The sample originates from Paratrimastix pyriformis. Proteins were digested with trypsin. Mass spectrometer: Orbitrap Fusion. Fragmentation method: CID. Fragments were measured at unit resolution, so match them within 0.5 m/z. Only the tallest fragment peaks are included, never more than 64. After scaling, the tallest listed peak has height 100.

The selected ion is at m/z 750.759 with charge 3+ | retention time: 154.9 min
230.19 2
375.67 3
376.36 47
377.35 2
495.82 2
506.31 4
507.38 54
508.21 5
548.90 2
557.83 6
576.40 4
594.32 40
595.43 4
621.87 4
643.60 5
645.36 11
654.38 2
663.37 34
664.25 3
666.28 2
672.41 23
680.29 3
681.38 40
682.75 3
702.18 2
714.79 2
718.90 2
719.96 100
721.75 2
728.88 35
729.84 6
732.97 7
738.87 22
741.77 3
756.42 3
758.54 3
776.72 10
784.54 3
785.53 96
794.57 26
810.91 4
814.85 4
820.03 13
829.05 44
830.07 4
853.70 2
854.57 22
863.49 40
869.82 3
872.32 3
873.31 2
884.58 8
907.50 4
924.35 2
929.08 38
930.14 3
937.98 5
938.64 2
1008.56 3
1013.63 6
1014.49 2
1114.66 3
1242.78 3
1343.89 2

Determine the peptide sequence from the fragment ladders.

The neutral mass is 2249.255 Da for the 3+ precursor at m/z 750.759.

y ladder (C-terminus first), start = water + proton (19.018):
y1 376.36: +357.34 = K(+229.16)
y2 507.38: +131.02 = M
y3 594.32: +86.94 = S
y4 681.38: +87.06 = S
y5 794.57: +113.19 = L/I
y6 907.50: +112.93 = L/I
y7 1008.56: +101.06 = T
Last y ion to whole peptide (MH+): 1241.70 = a gap that this step does not resolve

b ions read from the N-terminal end; the starting point is a proton (1.007):
b ion 756.42: +755.41 = a gap that this step does not resolve
b ion 884.58: +128.16 = possibly Q, or A + G
b ion 1013.63: +129.05 = E
b ion 1114.66: +101.03 = T
b ion 1242.78: +128.12 = Q
b ion 1343.89: +101.11 = T

That gives (755.41 Da)(128.16 Da)ETQTLLSSMK[TMT6plex]; these steps do not settle the rest. L is written for L/I.

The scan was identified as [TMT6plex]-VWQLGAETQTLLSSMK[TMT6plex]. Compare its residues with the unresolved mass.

The gap of 755.41 is [TMT6plex]-VWQL, calculated 755.453.
The gap of 128.16 is GA, calculated 128.059.
The whole peptide comes to 2249.250 Da, against 2249.255 measured.

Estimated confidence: secure
Fragment ions: 376.36 [y1 +K[TMT6plex]], 507.38 [y2 +M], 594.32 [y3 +S], 681.38 [y4 +S], 794.57 [y5 +L], 907.50 [y6 +L], 1008.56 [y7 +T], 756.42 [b4], 884.58 [b6 +GA], 1013.63 [b7 +E], 1114.66 [b8 +T], 557.83 [b8^2], 1242.78 [b9 +Q], 621.87 [b9^2], 1343.89 [b10 +T], 672.41 [b10^2], 728.88 [b11^2 +L], 785.53 [b12^2 +L], 829.05 [b13^2 +S], 937.98 [b15^2 +SM], 576.40 [y3-H2O], 738.87 [y12-H2O^2], 548.90 [b8-H2O^2], 663.37 [b10-H2O^2], 776.72 [b12-H2O^2], 820.03 [b13-H2O^2], 863.49 [b14-H2O^2], 929.08 [b15-H2O^2], 377.35 [y1 iso1], 508.21 [y2 iso1], 595.43 [y3 iso1], 1014.49 [b7 iso1]